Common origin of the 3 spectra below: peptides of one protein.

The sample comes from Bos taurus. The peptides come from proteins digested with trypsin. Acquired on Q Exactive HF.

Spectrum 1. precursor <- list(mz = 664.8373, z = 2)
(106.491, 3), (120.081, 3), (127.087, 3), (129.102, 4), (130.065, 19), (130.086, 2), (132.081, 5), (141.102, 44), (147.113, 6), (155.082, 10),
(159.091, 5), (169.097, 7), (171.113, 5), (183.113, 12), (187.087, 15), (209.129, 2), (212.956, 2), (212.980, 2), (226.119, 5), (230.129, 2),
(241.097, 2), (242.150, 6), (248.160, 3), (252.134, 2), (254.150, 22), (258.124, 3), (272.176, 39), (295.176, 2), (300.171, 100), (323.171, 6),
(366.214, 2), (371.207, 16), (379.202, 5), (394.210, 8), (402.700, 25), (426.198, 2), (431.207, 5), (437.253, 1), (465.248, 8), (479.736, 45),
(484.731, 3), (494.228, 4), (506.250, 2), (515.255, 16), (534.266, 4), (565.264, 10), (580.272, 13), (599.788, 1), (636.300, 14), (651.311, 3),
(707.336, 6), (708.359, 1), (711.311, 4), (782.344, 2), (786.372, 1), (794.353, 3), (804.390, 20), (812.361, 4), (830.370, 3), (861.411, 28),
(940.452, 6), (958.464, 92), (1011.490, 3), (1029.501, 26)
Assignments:
147.113: y1
248.160: y2
379.202: y3
494.228: y4
565.264: y5
636.300: y6
707.336: y7
804.390: y8
402.700: y8 2+
861.411: y9
431.207: y9 2+
958.464: y10
479.736: y10 2+
1029.501: y11
515.255: y11 2+
300.171: b2
371.207: b3
129.102: y1-H2O
130.086: y1-NH3
940.452: y10-H2O
1011.490: y11-H2O
506.250: y11-H2O 2+
272.176: a2
127.087: internal-PG-CO
141.102: internal-AP-CO
155.082: internal-PG
169.097: internal-AP
226.119: internal-APG
230.129: internal-WA-CO
252.134: internal-PGP
258.124: internal-WA
323.171: internal-APGP
394.210: internal-PGPAA
426.198: internal-PAAAD
465.248: internal-PGPAAA
159.091: imm W
Call: LWAPGPAAADMTK (confidence 0.99)

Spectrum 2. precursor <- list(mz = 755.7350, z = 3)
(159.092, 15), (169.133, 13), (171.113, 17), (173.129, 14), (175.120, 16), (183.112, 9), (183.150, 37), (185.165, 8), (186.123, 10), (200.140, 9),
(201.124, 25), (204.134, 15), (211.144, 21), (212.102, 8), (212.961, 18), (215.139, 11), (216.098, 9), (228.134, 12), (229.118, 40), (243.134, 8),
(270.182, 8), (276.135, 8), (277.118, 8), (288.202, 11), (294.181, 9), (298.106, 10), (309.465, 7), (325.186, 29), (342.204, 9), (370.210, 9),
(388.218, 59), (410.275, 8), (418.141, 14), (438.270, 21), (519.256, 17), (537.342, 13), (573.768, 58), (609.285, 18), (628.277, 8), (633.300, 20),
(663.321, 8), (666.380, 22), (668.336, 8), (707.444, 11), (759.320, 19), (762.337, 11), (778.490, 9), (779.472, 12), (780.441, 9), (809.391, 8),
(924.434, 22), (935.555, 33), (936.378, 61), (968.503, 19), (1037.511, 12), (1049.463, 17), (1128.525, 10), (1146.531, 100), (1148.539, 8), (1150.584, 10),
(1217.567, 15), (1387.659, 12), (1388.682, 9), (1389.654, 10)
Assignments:
204.134: y2
388.218: y4
519.256: y5
633.300: y6
762.337: y7
936.378: y8
1049.463: y9
1146.531: y10
573.768: y10 2+
1217.567: y11
609.285: y11 2+
1387.659: y13
229.118: b2
342.204: b3
666.380: b6
779.472: b7
935.555: b9
186.123: y2-H2O
370.210: y4-H2O
1128.525: y10-H2O
201.124: a2
171.113: internal-GL
183.150: internal-LP-CO
200.140: internal-IN-CO
211.144: internal-LP
228.134: internal-IN
270.182: internal-IVG
325.186: internal-PIN
418.141: internal-C[+71.0371]EN
438.270: internal-LPIN
537.342: internal-PINIV
628.277: internal-PLC[+71.0371]EN
759.320: internal-PLC[+71.0371]ENM
Call: LDLPINIVGLAPLC[+71.0371]ENMPSGK (confidence 0.99)

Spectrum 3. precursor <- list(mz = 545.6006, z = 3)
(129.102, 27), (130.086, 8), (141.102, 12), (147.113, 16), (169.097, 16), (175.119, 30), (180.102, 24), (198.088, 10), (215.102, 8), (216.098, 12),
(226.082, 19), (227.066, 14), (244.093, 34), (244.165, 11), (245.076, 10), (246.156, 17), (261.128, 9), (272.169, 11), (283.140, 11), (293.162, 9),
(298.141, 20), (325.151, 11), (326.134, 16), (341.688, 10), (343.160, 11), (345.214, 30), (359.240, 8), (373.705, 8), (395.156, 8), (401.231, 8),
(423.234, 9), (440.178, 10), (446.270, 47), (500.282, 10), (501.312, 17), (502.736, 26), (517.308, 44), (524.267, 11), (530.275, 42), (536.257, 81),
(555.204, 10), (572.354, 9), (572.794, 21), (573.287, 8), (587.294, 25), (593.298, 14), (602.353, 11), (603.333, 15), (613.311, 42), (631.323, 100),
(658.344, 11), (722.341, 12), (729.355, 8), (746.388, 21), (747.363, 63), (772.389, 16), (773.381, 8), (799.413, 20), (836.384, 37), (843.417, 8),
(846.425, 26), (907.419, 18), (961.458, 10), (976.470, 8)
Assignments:
147.113: y1
345.214: y3
593.298: y5
722.341: y6
836.384: y7
907.419: y8
502.736: y9 2+
401.231: b3
530.275: b4
631.323: b5
799.413: b7
129.102: y1-H2O
130.086: y1-NH3
658.344: y6-CH4SO
772.389: y7-CH4SO
843.417: y8-CH4SO
613.311: b5-H2O
603.333: a5
524.267: parent-CH4SO 3+
283.140: internal-PAN
Call: RLMETPANEM[+15.9949]TPTK (confidence 0.99)

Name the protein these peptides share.
Cytosol aminopeptidase (LAP3, P00727).

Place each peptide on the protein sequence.
LWAPGPAAADMTK (22-34), RLMETPANEMTPTK (201-214), LDLPINIVGLAPLCENMPSGK (322-342).

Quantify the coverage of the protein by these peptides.
9% (48 of 519 residues).